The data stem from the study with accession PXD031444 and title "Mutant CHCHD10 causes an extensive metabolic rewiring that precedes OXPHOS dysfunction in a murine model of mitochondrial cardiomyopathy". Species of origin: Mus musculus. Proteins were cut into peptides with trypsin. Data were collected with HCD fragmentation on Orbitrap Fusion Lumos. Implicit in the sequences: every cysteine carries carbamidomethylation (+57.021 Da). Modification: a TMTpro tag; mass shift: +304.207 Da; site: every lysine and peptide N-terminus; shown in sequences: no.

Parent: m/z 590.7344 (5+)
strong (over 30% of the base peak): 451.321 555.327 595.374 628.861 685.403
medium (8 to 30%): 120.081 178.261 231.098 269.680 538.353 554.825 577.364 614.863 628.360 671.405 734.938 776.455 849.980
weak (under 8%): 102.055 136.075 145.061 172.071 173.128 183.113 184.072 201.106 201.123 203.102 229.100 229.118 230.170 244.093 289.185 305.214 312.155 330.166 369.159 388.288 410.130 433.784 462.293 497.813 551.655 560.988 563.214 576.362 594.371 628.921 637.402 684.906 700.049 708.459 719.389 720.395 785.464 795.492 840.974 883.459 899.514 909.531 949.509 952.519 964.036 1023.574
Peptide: EKGADFLVTEVENGGSLGSK - very strong
PTMs: only the fixed ones
Intensity explained: 81%
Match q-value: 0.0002
Protein's organism: Mus musculus
Neutral mass: 2948.636 Da
Annotated peaks:
mz,ion
451.321,y1
538.353,y2
269.680,y2++
595.374,y3
708.459,y4
795.492,y5
909.531,y7
1023.574,y8
433.784,b2++
462.293,b3++
497.813,b4++
555.327,b5++
628.861,b6++
685.403,b7++
734.938,b8++
785.464,b9++
849.980,b10++
899.514,b11++
964.036,b12++
577.364,y3-H2O
289.185,y3-H2O++
776.455,b9-H2O++
840.974,b10-H2O++
145.061,internal GS
172.071,internal NG
173.128,internal VT-CO
183.113,internal VT-H2O
201.123,internal VT
203.102,internal TE-CO
229.118,internal EV
231.098,internal TE
244.093,internal EN
312.155,internal VTE-H2O
330.166,internal VTE
102.055,immonium E
120.081,immonium F
305.214,tag ion